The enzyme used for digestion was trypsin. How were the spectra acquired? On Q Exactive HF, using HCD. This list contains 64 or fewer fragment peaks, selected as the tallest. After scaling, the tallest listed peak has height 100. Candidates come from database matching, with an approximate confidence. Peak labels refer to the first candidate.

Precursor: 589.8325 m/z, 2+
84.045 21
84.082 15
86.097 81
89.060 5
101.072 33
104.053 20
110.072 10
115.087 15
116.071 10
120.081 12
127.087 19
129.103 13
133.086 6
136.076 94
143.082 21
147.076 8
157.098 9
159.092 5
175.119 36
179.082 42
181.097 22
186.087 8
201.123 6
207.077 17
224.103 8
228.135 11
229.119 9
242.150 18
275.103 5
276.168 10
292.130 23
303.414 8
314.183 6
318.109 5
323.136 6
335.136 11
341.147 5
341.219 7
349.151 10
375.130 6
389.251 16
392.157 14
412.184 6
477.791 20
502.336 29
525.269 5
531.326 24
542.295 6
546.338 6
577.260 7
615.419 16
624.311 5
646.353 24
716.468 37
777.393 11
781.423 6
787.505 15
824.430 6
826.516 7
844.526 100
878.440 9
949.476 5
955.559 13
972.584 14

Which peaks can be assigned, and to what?
175.12	y1 +R
276.17	y2 +T
389.25	y3 +L
502.34	y4 +L
615.42	y5 +I
716.47	y6 +T
787.51	y7 +A
844.53	y8 +G
972.58	y9 +Q
207.08	b1 +(carb)-Y
335.14	b2 +Q
392.16	b3 +G
826.52	y8-H2O
955.56	y9-NH3
477.79	y9-H2O²⁺
318.11	b2-NH3
375.13	b3-NH3
179.08	a1
186.09	int QG
84.05	immonium Q-NH3
86.10	immonium L/I
101.07	immonium Q
136.08	immonium Y

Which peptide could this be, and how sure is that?
(carb)-YQGATILLTR [85%]; or something else [15%]